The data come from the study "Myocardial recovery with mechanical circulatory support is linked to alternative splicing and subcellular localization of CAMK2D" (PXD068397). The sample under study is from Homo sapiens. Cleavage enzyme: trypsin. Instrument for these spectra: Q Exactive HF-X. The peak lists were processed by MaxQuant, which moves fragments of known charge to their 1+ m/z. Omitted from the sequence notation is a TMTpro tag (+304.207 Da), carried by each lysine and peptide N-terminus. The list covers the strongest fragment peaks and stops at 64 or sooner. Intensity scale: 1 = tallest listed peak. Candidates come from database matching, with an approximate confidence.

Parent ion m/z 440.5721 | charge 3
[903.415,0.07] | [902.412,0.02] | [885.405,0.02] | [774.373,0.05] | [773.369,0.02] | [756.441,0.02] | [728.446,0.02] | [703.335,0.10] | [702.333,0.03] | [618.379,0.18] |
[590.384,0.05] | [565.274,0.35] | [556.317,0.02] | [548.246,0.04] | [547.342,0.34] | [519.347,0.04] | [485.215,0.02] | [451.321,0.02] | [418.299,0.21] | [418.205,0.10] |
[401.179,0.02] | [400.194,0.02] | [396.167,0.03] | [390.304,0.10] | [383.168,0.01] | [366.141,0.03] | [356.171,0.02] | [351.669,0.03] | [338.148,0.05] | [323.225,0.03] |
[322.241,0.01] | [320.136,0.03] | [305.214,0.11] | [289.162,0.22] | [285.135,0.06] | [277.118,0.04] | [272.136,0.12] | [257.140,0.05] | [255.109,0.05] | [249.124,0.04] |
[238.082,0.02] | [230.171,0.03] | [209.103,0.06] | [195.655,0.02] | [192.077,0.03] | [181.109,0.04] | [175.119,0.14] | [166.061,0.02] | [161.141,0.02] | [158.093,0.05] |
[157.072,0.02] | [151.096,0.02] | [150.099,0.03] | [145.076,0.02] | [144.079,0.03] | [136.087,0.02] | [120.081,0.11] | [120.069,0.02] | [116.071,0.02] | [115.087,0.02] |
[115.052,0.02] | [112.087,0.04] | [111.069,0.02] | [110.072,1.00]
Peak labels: 110.072 is immonium H | 112.087 is immonium R-NH3 | 120.081 is immonium F | 158.093 is y1-NH3+ | 175.119 is y1+ | 181.109 is int. AH-CO | 209.103 is int. AH | 249.124 is int. FE-CO | 257.140 is int. HF-CO | 272.136 is y2-NH3+ | 277.118 is int. FE | 285.135 is int. HF | 289.162 is y2+ | 305.214 is whole tag | 320.136 is int. EAH-H2O | 338.148 is int. EAH | 351.669 is y5++ | 356.171 is int. AHF | 390.304 is a1+ | 400.194 is y3-H2O+ | 401.179 is y3-NH3+ | 418.205 is y3+ | 418.299 is b1+ | 485.215 is int. EAHF | 519.347 is a2+ | 547.342 is b2+ | 548.246 is y4-NH3+ | 565.274 is y4+ | 590.384 is a3+ | 618.379 is b3+ | 702.333 is y5+ | 773.369 is y6+ | 902.412 is y7+
Top candidate: IEAHFENR
Match confidence: very high
Next best: -
Elemental formula: C52[13C]7H91N15[15N]2O17; Theoretical neutral mass: 1318.6954 Da; Intensity explained: 82%; Backbone bonds with an ion: 7 of 7; Taxon: Homo sapiens; Measured neutral mass: 1318.694 Da; Order not shown by the fragments: none